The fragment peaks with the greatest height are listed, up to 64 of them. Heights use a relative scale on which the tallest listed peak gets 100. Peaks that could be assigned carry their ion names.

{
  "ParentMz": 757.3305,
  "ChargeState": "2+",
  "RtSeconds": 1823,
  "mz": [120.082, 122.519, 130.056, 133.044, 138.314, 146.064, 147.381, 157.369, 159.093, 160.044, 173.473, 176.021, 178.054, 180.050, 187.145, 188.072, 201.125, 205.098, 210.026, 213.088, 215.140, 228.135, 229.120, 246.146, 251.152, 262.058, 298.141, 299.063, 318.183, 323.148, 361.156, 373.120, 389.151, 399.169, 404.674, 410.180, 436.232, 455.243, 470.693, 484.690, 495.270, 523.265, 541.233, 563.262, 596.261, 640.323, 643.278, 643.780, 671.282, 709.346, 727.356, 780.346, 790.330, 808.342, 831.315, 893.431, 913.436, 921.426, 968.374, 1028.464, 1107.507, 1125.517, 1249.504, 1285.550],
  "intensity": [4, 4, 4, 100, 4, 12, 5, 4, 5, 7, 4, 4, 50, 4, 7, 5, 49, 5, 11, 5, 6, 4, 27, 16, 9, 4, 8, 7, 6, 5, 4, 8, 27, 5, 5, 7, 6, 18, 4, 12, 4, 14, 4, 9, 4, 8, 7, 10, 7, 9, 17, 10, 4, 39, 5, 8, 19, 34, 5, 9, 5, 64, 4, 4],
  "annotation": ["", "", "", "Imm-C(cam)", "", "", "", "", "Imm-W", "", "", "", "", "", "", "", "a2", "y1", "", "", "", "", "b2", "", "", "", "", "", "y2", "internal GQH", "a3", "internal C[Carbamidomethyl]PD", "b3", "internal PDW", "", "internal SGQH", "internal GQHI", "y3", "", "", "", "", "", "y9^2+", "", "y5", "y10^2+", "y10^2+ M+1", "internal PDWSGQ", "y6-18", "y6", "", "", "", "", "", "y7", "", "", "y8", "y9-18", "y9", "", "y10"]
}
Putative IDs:
  DLC[Carbamidomethyl]PDWSGQHIW (99%)
Theoretical neutral mass: 1512.6456 Da
Matched intensity: 56%
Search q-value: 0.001
Measured neutral mass: 1512.646 Da
Order not fixed by the main ion series: D1-L2, G8-Q9

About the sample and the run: The sample analysed here came from Candidatus Kuenenia stuttgartensis. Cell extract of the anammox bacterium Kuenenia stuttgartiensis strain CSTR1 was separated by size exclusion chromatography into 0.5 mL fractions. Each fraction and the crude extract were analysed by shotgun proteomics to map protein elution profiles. The sample: run type: fraction series; strain: CSTR1; material: cell extract; extract: size exclusion fraction F4 (0.5 mL); fraction: F4. The peptides result from digestion with trypsin. Fragment spectra were generated by HCD and measured on Orbitrap Fusion.